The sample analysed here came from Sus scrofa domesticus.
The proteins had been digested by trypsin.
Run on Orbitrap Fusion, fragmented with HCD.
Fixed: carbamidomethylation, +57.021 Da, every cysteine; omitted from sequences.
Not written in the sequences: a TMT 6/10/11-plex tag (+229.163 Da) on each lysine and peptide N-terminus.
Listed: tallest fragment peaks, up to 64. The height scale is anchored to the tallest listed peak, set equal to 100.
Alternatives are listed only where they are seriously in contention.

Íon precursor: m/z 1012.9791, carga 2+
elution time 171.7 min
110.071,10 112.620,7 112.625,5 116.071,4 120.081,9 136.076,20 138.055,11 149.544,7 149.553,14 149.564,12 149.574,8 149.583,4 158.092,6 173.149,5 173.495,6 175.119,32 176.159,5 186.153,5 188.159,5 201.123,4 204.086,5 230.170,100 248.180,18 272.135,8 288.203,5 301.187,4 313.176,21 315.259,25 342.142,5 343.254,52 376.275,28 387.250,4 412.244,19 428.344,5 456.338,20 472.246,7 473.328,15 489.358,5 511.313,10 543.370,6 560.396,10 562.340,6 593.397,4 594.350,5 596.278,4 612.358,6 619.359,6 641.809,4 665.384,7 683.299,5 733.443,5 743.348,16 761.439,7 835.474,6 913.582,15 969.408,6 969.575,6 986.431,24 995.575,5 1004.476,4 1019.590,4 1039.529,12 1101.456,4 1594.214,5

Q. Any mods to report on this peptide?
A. Yes, the peptide bears dioxidation on W4.

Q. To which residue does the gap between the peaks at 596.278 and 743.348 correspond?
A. Taking the difference yields 147.070, in agreement with phenylalanine (F), residue mass 147.068.

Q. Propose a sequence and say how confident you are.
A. LISW(+31.99)YDNEFGYSNR (90%)

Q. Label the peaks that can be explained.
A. Imm-F 120.081, Imm-Y 136.076, y1-NH3 158.092, y1 175.119, tag ion 230.170, y2-NH3 272.135, a1 315.259, b1 343.254, a2 428.344, b2 456.338, b3 543.370, y5 596.278, a4 733.443, y6 743.348, b4 761.439, y8-NH3 969.408, y8 986.431, precursor-NH3²⁺ 1004.476, b6 1039.529, y9 1101.456

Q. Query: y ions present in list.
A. y1, y5, y6, y8 and y9.